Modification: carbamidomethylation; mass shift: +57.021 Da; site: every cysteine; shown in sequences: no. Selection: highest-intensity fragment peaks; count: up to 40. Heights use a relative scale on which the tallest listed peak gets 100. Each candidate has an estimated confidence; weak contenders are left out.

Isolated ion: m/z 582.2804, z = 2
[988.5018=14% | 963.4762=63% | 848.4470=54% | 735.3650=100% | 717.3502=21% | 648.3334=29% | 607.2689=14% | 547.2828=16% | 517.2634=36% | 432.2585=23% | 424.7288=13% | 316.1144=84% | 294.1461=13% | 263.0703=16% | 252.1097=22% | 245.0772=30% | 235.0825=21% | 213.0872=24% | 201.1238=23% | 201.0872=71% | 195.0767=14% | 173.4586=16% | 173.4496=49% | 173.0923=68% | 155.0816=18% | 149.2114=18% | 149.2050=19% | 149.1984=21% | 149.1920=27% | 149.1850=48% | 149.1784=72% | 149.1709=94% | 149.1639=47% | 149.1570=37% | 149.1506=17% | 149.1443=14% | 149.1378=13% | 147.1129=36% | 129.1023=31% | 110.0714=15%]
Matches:
1) AEDLSTDREK | 0.99
Modified residues: none
Cleavages seen: 7 of 9
Protein: Rad50/SbcC-type AAA domain-containing protein (HMPREF0397_1221, D5RDD6)
Taxon: Fusobacterium nucleatum
Observed mass: 1162.546 Da
Residues whose order the peaks leave open: A1-E2, R8-E9
What each peak is: 129.1023 (y1-H2O), 147.1129 (y1), 173.0923 (a2), 201.0872 (b2), 201.1238 (int. LS), 245.0772 (int. ED), 316.1144 (b3), 424.7288 (y7++), 432.2585 (y3), 547.2828 (y4), 648.3334 (y5), 717.3502 (y6-H2O), 735.3650 (y6), 848.4470 (y7), 963.4762 (y8)

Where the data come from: Sample: Fusobacterium nucleatum subsp. nucleatum ATCC 23726. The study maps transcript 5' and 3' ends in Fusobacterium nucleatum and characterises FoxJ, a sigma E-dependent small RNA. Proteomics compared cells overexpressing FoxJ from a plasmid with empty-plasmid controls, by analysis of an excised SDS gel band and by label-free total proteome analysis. Sample details: strain: ATCC 23726; material: cells; genome: NZ_CP028109.1. The protein sample was treated with trypsin for digestion. Fragmentation by HCD; spectra measured on Orbitrap Fusion.